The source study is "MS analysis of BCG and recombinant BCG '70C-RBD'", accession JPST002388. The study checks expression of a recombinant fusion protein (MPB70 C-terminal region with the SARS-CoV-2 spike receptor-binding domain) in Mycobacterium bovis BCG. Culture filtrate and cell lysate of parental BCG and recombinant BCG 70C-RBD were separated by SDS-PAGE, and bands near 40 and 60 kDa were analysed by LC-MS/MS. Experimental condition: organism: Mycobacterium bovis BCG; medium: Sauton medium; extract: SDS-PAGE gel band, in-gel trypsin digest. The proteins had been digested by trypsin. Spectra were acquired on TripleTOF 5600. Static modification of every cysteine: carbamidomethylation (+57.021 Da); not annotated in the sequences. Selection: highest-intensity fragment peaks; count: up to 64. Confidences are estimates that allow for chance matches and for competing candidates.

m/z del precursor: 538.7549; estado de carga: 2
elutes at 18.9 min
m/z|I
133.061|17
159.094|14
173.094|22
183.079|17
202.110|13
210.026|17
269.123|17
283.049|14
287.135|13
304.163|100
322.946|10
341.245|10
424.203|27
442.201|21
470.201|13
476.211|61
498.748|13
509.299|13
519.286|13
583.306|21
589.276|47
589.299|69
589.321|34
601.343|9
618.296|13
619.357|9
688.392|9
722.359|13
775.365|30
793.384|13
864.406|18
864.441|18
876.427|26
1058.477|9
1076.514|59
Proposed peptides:
* EATWLGDER | firm
Calculated mass: 1075.4934 Da | Precursor error: +1.7 ppm | Bond coverage: 5 of 8 | Precursor neutral mass: 1075.495 Da | Residues the ladder does not order: E1-A2, G6-D7, E8-R9
Ions assigned:
| m/z | ion |
|---|---|
| 304.163 | y2 +ER |
| 476.211 | y4 +GD |
| 589.299 | y5 +L |
| 775.365 | y6 +W |
| 876.427 | y7 +T |
| 287.135 | y2-NH3 |
| 183.079 | b2-H2O |
| 470.201 | b4-H2O |
| 173.094 | a2 |
| 159.094 | W immonium |